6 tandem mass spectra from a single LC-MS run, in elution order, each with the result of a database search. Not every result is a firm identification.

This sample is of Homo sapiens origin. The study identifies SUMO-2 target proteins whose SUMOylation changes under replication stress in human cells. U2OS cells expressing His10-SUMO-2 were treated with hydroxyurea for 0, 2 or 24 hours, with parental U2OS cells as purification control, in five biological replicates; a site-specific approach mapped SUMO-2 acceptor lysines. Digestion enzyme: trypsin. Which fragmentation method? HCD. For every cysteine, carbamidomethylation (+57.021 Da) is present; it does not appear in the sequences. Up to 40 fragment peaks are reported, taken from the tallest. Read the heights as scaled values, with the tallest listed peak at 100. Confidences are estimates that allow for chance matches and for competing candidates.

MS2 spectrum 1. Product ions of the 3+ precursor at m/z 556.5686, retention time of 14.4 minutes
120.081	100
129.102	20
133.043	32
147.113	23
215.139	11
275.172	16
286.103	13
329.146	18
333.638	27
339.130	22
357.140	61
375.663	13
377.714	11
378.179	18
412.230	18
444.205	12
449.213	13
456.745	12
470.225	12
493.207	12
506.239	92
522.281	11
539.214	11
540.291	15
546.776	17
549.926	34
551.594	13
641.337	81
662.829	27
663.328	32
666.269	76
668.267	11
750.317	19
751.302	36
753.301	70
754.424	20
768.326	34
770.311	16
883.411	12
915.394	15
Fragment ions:
ion	m/z
y1	147.113
y3	378.179
y4	449.213
y5	506.239
y6	666.269
y6++	333.638
y7	753.301
y14++	770.311
b7	768.326
b8	915.394
y1-H2O	129.102
b7-H2O	750.317
b7-NH3	751.302
b7-H2O++	375.663
b9-NH3++	493.207
imm(F)	120.081
imm(C(cam))	133.043
Suggested sequence: QTHQTGDFSCGACAK, secure, 99%

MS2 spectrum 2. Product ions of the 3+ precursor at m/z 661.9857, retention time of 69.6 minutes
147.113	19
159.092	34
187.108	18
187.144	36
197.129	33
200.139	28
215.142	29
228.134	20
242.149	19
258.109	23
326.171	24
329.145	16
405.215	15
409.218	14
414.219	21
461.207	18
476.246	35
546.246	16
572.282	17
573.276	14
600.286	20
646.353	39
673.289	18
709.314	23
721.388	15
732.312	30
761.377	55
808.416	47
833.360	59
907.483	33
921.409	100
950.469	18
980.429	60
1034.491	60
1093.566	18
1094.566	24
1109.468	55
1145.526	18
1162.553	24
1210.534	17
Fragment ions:
ion	m/z
y1	147.113
y4	476.246
y6	646.353
y7	761.377
y8	921.409
y8++	461.207
y9	1034.491
y10	1162.553
b6	546.246
b7	709.314
b9	950.469
y10-NH3	1145.526
b3-H2O	258.109
b4-H2O	329.145
IN-CO internal	200.139
IN internal	228.134
LQ internal	242.149
QYL internal	405.215
Suggested sequence: SSTAAQYLQICDGINTNK, secure, 99%

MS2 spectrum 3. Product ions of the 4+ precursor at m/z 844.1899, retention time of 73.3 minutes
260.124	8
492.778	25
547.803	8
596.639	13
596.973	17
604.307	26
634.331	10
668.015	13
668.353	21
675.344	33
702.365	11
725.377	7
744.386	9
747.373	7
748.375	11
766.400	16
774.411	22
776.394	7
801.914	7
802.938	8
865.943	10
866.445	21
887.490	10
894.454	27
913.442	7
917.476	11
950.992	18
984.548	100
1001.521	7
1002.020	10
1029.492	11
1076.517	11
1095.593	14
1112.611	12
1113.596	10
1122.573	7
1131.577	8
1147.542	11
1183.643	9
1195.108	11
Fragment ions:
ion	m/z
y7	604.307
y8	675.344
y9	774.411
y10	887.490
y11	984.548
y11++	492.778
y12	1112.611
y13	1183.643
b15++	702.365
b16++	766.400
b17++	801.914
b18++	865.943
b19++	894.454
b20++	950.992
b21++	1001.521
b25++	1195.108
y12-NH3	1095.593
y12-H2O++	547.803
y14-NH3++	634.331
b24-NH3++	1122.573
STA internal	260.124
b18++ 13C	866.445
b21++ 13C	1002.020
Suggested sequence: APPSSSVTGAHVAQIQAQGITSTAQPLVAGTANGGK selected as M+1, favoured, 70%; APPSSSVTGAHVAQIQAQGITSTAQ(deam)PLVAGTANGGK, outside chance, 10%; APPSSSVTGAHVAQIQAQ(deam)GITSTAQPLVAGTANGGK, outside chance, 10%

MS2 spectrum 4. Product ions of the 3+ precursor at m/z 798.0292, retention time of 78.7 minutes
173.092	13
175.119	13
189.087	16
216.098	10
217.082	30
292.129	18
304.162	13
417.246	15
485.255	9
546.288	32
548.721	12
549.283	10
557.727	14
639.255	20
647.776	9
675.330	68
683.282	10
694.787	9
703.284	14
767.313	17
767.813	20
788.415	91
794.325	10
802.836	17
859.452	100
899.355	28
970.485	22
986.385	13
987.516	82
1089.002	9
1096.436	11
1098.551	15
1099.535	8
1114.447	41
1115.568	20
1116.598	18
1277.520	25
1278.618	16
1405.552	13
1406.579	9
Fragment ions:
ion	m/z
y1	175.119
y2	304.162
y3	417.246
y4	546.288
y5	675.330
y6	788.415
y7	859.452
y8	987.516
y9	1115.568
b2	217.082
b8	899.355
b9	986.385
b10	1114.447
b10++	557.727
b11	1277.520
b11++	639.255
b12++	703.284
b13++	767.313
b14++	802.836
y8-NH3	970.485
y8-H2O++	485.255
y9-NH3	1098.551
y9-H2O++	549.283
b10-H2O	1096.436
b10-H2O++	548.721
b14-NH3++	794.325
a2	189.087
SQ internal	216.098
QY internal	292.129
PDHM(ox)VS internal	683.282
b13++ 13C	767.813
Suggested sequence: SESPDHM(ox)VSQYQQALEEIER, secure, 99%

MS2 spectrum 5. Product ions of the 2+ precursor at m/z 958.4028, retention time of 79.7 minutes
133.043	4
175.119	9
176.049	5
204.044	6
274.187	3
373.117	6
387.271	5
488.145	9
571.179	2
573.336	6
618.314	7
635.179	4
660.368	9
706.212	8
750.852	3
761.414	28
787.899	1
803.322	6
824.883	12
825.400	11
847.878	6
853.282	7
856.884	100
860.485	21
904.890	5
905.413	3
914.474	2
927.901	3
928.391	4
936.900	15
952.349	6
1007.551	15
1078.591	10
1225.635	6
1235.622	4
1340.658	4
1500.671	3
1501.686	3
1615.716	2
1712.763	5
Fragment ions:
ion	m/z
y1	175.119
y2	274.187
y3	387.271
y5	573.336
y6	660.368
y7	761.414
y8	860.485
y9	1007.551
y10	1078.591
y15	1712.763
y15++	856.884
b1	204.044
y15-H2O++	847.878
a1	176.049
imm(C(cam))	133.043
Suggested sequence: (carb)-CNDCNMAFVTSGELVR, probable, 90%

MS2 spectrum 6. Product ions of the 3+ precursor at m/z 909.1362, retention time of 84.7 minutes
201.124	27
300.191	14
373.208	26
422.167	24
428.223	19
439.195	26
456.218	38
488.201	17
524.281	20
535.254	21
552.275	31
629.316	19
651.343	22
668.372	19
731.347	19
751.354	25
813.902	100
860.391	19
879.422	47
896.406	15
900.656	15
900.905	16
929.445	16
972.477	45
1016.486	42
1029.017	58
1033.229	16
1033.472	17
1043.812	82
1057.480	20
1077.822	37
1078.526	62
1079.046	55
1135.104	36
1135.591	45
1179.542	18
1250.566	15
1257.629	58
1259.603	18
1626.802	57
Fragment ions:
ion	m/z
y3	373.208
y11	1257.629
y11++	629.316
y15	1626.802
y15++	813.902
y16++	879.422
y18++	972.477
y19++	1029.017
y21++	1135.104
b5	456.218
b7	668.372
b5-NH3	439.195
b6-NH3	552.275
b7-NH3	651.343
a5	428.223
IS internal	201.124
VIS internal	300.191
Suggested sequence: GGNNLLVISVMPGSQPSLNSEEKPEK selected as M+1, probable, 90%